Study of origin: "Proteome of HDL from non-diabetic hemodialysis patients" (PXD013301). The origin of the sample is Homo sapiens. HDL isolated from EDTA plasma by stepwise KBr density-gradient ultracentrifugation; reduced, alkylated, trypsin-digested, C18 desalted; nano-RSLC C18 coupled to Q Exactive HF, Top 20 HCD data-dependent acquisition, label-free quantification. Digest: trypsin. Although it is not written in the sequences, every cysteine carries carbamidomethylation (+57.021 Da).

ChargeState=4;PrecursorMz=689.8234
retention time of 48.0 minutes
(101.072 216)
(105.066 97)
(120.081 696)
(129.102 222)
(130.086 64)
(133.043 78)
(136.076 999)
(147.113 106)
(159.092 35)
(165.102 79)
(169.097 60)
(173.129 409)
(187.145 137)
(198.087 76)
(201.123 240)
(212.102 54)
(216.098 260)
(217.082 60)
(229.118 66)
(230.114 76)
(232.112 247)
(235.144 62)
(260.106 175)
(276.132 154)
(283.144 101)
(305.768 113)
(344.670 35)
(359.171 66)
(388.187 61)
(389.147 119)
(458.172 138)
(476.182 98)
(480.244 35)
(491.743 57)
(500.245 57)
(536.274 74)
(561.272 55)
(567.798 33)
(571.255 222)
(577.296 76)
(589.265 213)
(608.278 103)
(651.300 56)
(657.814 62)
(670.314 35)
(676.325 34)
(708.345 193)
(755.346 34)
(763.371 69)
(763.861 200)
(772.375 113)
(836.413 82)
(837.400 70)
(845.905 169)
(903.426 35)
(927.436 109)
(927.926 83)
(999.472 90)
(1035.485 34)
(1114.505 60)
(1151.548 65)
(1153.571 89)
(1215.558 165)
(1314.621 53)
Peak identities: 147.113 = y1, 212.102 = y3²⁺, 536.274 = y4, 651.300 = y5, 836.413 = y7, 999.472 = y8, 500.245 = y8²⁺, 1114.505 = y9, 1215.558 = y10, 608.278 = y10²⁺, 1314.621 = y11, 657.814 = y11²⁺, 708.345 = y12²⁺, 772.375 = y13²⁺, 845.905 = y14²⁺, 927.436 = y15²⁺, 260.106 = b2, 389.147 = b3, 476.182 = b4, 589.265 = b5, 903.426 = b8, 129.102 = y1-H2O, 130.086 = y1-NH3, 763.371 = y13-H2O²⁺, 763.861 = y13-NH3²⁺, 837.400 = y14-NH3²⁺, 458.172 = b4-H2O, 571.255 = b5-H2O, 670.314 = b6-H2O, 133.043 = a1, 232.112 = a2, 561.272 = a5, 173.129 = internal-SL-CO, 198.087 = internal-SQ-H2O, 201.123 = internal-SL, 216.098 = internal-SQ, 217.082 = internal-ES, 229.118 = internal-VE, 230.114 = internal-QT, 101.072 = immonium Q, 120.081 = immonium F, 136.076 = immonium Y
Proposed sequence: CVESLVSQYFQTVTDYGKDLM[+15.9949]EK
Probability correct: 99%
Modifications: oxidation on M21 | Elemental formula: C120H186N28O42S2 | Monoisotopic mass: 2755.2721 Da | Precursor mass error: -2.8 ppm | Cleavages seen: 17 of 22 | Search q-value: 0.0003 | Residues whose order the peaks leave open: C1-V2, V6-Q8, G17-K18, M21-E22